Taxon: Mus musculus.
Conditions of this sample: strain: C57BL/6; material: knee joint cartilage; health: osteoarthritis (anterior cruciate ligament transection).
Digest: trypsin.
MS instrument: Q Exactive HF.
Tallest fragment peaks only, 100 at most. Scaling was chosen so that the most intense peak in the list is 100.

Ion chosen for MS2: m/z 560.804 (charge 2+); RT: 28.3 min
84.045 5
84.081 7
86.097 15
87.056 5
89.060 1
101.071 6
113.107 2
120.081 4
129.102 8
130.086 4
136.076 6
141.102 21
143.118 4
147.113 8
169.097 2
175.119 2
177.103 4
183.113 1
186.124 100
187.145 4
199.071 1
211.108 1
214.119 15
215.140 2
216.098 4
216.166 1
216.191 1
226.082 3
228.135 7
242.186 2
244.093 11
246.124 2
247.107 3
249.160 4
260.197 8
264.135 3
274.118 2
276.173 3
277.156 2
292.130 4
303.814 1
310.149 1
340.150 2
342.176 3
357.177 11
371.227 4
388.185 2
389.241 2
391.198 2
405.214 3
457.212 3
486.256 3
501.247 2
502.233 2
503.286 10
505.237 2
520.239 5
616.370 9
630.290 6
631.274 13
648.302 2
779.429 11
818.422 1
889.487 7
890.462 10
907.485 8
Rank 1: [+57.0215]-GVQYLNEIK
Assignment confidence: medium
Neutral mass: 1119.593 Da
Peak identities:
147.11 → y1
260.20 → y2
389.24 → y3
503.29 → y4
616.37 → y5
779.43 → y6
907.49 → y7
214.12 → b2
342.18 → b3
505.24 → b4
129.10 → y1-H2O
130.09 → y1-NH3
242.19 → y2-H2O
371.23 → y3-H2O
486.26 → y4-NH3
889.49 → y7-H2O
890.46 → y7-NH3
87.06 → a1
186.12 → a2
216.10 → internal-NE-CO
226.08 → internal-NE-H2O
228.14 → internal-VQ
244.09 → internal-NE
249.16 → internal-YL-CO
264.14 → internal-QY-CO
277.16 → internal-YL
292.13 → internal-QY
357.18 → internal-LNE
391.20 → internal-VQY
405.21 → internal-QYL
520.24 → internal-YLNE
84.05 → imm E-H2O
84.08 → imm K-NH3
86.10 → imm L/I
101.07 → imm Q
136.08 → imm Y